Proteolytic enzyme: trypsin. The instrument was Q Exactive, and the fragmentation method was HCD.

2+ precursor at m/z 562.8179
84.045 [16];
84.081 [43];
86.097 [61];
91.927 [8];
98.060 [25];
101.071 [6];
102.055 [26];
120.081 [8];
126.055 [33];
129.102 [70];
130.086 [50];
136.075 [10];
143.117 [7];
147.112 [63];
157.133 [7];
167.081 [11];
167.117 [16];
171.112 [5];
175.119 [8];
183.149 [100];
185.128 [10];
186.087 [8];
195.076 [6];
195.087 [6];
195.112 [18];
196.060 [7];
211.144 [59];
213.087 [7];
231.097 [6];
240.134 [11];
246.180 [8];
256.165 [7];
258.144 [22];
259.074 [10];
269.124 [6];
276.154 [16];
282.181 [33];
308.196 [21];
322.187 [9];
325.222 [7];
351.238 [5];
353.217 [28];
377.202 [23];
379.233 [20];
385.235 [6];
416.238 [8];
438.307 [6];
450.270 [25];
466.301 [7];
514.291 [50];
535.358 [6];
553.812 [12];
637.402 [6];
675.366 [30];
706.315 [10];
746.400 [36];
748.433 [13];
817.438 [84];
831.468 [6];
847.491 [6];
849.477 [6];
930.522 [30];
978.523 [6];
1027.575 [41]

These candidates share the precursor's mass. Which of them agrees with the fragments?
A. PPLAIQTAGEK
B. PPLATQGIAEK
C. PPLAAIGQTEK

C, sequence PPLAAIGQTEK. The counts of b and y ions that match are 12 for A, 12 for B and 16 for C.

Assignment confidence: 0.99
Identified fragments:
ion	m/z
imm E-H2O	84.045
imm K-NH3	84.081
imm L/I	86.097
imm Q	101.071
imm E	102.055
y1-H2O	129.102
y1-NH3	130.086
internal IG-CO	143.117
y1	147.112
internal LA-CO	157.133
a2	167.117
internal IG	171.112
internal PL-CO	183.149
internal LA	185.128
internal GQ	186.087
b2	195.112
internal PL	211.144
internal TE-H2O	213.087
internal TE	231.097
internal LAA	256.165
y2-H2O	258.144
y2	276.154
internal PLA	282.181
b3	308.196
a4	351.238
internal PLAA	353.217
y3	377.202
b4	379.233
b5	450.270
internal PLAAI	466.301
y10²⁺	514.291
prec-H2O²⁺	553.812
y6	675.366
y7	746.400
b8	748.433
y8	817.438
b9-H2O	831.468
b9	849.477
y9	930.522
b10	978.523
y10	1027.575